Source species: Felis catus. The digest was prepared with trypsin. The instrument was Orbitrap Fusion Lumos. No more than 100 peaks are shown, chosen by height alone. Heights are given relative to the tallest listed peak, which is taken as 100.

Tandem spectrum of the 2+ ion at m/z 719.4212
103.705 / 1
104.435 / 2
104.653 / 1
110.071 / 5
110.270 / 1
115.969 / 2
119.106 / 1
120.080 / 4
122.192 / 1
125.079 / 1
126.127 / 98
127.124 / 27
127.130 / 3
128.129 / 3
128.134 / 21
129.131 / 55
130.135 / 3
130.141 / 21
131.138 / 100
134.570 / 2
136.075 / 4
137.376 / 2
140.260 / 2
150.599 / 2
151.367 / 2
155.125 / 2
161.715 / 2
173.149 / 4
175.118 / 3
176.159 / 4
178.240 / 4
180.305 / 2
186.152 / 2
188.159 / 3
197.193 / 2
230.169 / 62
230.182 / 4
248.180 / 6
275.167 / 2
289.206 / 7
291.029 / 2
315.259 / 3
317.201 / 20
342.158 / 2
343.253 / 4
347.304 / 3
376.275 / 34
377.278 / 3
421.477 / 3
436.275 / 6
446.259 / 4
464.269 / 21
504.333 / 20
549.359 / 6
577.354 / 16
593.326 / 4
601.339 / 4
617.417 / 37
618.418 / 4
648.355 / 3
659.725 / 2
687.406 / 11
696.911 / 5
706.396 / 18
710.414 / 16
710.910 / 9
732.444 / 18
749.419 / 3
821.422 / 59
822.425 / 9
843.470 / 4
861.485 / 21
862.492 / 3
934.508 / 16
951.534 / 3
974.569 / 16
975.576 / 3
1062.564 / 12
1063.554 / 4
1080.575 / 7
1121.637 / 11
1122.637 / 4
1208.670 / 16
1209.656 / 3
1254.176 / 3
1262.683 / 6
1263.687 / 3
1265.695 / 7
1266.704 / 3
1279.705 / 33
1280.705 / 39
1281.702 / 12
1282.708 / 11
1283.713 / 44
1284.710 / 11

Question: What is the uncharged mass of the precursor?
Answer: 1436.828 Da [(m/z − 1.00728) × 2].

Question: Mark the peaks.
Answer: 376.275 [y1 +K(tmt)], 504.333 [y2 +Q], 617.417 [y3 +I], 732.444 [y4 +D], 861.485 [y5 +E], 974.569 [y6 +L], 1121.637 [y7 +F], 317.201 [b1 +(tmt)-S], 464.269 [b2 +F], 577.354 [b3 +L], 706.396 [b4 +E], 821.422 [b5 +D], 934.508 [b6 +I], 1062.564 [b7 +Q], 843.470 [y5-H2O], 446.259 [b2-H2O], 289.206 [a1], 436.275 [a2], 549.359 [a3], 710.414 [precursor-H2O^2+], 120.080 [imm F], 230.169 [intact tag], 126.127 [tag reporter], 127.124 [tag reporter], 127.130 [tag reporter], 128.129 [tag reporter], 128.134 [tag reporter], 129.131 [tag reporter], 130.135 [tag reporter], 130.141 [tag reporter], 131.138 [tag reporter], 377.278 [y1 13C], 618.418 [y3 13C], 710.910 [precursor-H2O^2+ 13C], 822.425 [b5 13C], 862.492 [y5 13C], 975.576 [y6 13C], 1122.637 [y7 13C]

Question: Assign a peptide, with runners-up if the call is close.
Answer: (tmt)-SFLEDIQK(tmt)
ID confidence: secure
Runners-up: none

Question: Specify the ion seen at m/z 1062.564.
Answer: m/z 1062.564, ion b7, the first 7 residues (SFLEDIQ), charge 1+.

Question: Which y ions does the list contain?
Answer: y1, y2, y3, y4, y5, y6 and y7.

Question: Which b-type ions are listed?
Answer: b1, b2, b3, b4, b5, b6 and b7.